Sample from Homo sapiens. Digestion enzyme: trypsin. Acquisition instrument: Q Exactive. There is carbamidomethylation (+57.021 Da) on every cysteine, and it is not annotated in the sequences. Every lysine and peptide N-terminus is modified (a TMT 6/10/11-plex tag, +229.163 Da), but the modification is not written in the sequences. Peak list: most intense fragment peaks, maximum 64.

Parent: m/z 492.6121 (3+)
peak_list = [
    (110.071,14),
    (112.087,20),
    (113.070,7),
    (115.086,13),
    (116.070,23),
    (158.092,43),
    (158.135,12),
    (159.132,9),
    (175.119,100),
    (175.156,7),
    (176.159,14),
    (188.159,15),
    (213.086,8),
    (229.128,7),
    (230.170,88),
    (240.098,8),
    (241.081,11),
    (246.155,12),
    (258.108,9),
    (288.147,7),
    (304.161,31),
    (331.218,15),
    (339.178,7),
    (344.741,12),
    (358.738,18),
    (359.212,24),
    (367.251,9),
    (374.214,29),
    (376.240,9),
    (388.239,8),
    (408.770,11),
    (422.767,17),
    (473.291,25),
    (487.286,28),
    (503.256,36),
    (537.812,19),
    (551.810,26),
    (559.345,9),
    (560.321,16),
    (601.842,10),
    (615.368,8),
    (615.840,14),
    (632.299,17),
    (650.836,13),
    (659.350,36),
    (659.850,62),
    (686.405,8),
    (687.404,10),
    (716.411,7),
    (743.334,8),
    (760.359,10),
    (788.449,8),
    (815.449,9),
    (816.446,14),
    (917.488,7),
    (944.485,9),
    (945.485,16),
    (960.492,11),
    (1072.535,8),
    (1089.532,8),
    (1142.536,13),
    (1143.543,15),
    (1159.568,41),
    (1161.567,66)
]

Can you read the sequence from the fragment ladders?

The precursor, m/z 492.6121 with charge state 3+, has neutral mass 1474.814 Da.

y ladder (C-terminus first), start = water + proton (19.018):
y1 175.119: +156.101 = R
y2 246.155: +71.036 = A
y3 374.214: +128.059 = Q
y4 503.256: +129.042 = E
y5 632.299: +129.043 = E
y6 760.359: +128.060 = Q
MH+ - last y ion: 715.46 = a mass that would fit E + K(+229.16), after taking off the terminal +229.16

These steps get as far as [gap 715.46]QEEQAR, leaving the gaps open.

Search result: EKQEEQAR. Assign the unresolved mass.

715.46 Da is (+229.16)-EK(+229.16), whose residues add up to 715.463.
Whole peptide: calculated 1474.815 Da, measured 1474.814.

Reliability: secure
Fragment assignments:
112.087: imm(R-NH3)
158.092: y1-NH3
175.119: y1
229.128: y2-NH3
230.170: whole tag
246.155: y2
331.218: a1
358.738: b2++
359.212: b1
374.214: y3
422.767: b3++
487.286: b4++
503.256: y4
551.810: b5++
615.368: internal-KQE
615.840: b6++
632.299: y5
743.334: y6-NH3
760.359: y6